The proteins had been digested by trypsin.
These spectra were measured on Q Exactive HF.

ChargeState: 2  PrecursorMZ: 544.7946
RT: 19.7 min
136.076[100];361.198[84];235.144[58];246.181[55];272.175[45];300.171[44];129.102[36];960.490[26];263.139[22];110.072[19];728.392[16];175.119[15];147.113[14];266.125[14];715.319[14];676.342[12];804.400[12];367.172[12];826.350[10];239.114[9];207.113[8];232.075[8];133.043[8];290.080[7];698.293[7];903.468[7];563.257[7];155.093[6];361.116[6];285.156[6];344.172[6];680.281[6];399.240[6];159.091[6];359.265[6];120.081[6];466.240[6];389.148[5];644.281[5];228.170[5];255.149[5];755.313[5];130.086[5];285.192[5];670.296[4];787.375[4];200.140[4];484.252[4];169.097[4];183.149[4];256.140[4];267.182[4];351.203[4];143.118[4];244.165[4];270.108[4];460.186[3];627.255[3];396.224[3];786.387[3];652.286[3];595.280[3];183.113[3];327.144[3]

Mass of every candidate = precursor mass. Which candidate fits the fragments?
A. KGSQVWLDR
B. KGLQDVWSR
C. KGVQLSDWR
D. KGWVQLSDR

C = KGVQLSDWR. The counts of b and y ions that match are 3 for A, 3 for B, 9 for C and 4 for D.

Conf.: 0.99
Peak identities: 361.198 is y2, 960.490 is y8, 728.392 is b7, 175.119 is y1, 676.342 is y5, 804.400 is y6, 903.468 is y7, 563.257 is y4, 285.156 is internal-GVQ, 344.172 is y2-NH3, 159.091 is imm W, 389.148 is internal-SDW, 285.192 is b3, 787.375 is y6-NH3, 169.097 is b2-NH3, 267.182 is b3-H2O, 396.224 is b4-NH3, 786.387 is y6-H2O